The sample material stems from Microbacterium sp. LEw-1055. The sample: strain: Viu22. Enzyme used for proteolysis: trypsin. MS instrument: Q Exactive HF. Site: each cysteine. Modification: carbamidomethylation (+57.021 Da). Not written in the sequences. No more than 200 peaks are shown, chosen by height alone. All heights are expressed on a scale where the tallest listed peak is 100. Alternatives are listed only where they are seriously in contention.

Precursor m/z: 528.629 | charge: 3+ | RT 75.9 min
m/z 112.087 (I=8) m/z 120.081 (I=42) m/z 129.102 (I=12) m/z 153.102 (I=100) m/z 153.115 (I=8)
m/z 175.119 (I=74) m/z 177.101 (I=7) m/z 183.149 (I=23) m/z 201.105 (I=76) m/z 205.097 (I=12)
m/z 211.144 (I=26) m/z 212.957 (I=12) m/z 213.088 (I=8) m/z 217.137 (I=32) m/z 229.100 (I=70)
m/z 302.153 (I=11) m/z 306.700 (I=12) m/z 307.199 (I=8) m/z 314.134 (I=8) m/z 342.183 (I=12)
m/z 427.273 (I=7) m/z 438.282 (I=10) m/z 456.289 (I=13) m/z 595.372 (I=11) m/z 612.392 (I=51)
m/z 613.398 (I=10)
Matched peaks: 112.087 -> imm R-NH3; 120.081 -> imm F; 175.119 -> y1; 177.101 -> internal GF-CO; 183.149 -> a2; 201.105 -> internal PM-CO; 205.097 -> internal GF; 211.144 -> b2; 213.088 -> internal PD; 229.100 -> internal PM; 302.153 -> internal MIG; 306.700 -> y5²⁺; 307.199 -> y5²⁺ M+1; 314.134 -> internal TPD; 342.183 -> b3; 427.273 -> y3-NH3; 438.282 -> internal PAIR; 595.372 -> y5-NH3; 612.392 -> y5; 613.398 -> y5 M+1
Candidates:
1) IPMIGFTPDPAIRR (confidence 0.90)
Mods: none
Molecular formula: C72H118N20O18S
Intensity explained: 73%
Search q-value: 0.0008
Residues whose order the peaks leave open: I1-P2, I4-D9, P10-R13